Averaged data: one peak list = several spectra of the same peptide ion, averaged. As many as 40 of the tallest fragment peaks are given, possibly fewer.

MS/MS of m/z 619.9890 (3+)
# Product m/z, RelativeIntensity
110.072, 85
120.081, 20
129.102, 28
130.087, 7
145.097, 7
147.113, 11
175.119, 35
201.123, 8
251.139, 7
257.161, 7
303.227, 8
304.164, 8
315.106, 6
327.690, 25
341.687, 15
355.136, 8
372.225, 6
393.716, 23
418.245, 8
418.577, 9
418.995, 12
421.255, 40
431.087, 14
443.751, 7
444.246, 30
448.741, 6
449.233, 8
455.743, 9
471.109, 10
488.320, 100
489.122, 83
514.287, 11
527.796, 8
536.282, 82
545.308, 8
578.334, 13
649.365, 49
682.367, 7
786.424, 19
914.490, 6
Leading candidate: HPY(ph)KPKLQHIDFVR
Probability correct: 0.99
Lower-ranked matches: none
Mods: phosphorylation on Y3 | Formula: C84H129N24O22P | Monoisotopic mass: 1856.9451 Da | Bond coverage: 8 of 13 | Protein: Large ribosomal subunit protein bL25 (rplY, P68919) | Protein's organism: Escherichia coli | Stretches of unproven order: H1-P5, F12-V13
Matched peaks:
- 175.12: y1
- 421.26: y3
- 536.28: y4
- 649.37: y5
- 786.42: y6
- 393.72: y6²⁺
- 914.49: y7
- 514.29: y8²⁺
- 578.33: y9²⁺
- 257.16: y2-NH3
- 448.74: y7-H2O²⁺
- 449.23: y7-NH3²⁺
- 110.07: imm(H)
- 120.08: imm(F)

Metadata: Material from Escherichia coli was analysed. MS2 fragmentation method: HCD.